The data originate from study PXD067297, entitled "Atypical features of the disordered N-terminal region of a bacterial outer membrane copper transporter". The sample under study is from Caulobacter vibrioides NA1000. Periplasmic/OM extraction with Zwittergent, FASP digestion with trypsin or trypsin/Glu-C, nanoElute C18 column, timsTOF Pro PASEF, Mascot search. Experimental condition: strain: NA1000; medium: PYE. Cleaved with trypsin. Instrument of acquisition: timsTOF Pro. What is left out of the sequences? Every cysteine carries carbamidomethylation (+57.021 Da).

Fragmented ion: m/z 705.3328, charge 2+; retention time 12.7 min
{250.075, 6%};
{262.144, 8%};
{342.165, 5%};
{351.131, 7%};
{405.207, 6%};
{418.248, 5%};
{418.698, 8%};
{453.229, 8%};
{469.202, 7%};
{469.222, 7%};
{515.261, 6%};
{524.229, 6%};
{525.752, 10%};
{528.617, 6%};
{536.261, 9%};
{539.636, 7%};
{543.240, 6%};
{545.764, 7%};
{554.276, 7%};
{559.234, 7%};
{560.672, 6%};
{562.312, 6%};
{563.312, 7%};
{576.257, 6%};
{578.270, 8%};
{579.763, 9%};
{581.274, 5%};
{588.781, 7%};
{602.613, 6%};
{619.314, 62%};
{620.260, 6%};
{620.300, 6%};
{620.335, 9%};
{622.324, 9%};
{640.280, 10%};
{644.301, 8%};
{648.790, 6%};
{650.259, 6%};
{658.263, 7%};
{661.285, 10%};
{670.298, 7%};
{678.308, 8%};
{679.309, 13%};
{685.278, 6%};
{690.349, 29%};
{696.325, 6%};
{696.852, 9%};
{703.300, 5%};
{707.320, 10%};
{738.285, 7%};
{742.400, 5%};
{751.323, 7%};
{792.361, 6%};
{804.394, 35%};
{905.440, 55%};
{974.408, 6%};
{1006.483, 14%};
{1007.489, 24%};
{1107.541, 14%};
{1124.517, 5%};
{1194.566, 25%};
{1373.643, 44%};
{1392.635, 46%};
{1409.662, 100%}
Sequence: TNSTTTNAGSGGVSR [99%]
Modified residues: none | Formula: C53H92N20O25 | Mass error: -2.3 ppm | Intensity explained: 47% | Bond coverage: 8 of 14 | Source protein: Flagellar L-ring protein (flgH, P22606) | Location: 138-152 | Cleavage: one end was not made by the enzyme
Annotation: 418.248 -> y4, 619.314 -> y7, 690.349 -> y8, 804.394 -> y9, 905.440 -> y10, 453.229 -> y10++, 1006.483 -> y11, 1107.541 -> y12, 554.276 -> y12++, 1194.566 -> y13, 545.764 -> y12-NH3++, 588.781 -> y13-H2O++, 703.300 -> b7-NH3, 974.408 -> b11-H2O, 696.325 -> p-H2O++, 1409.662 -> p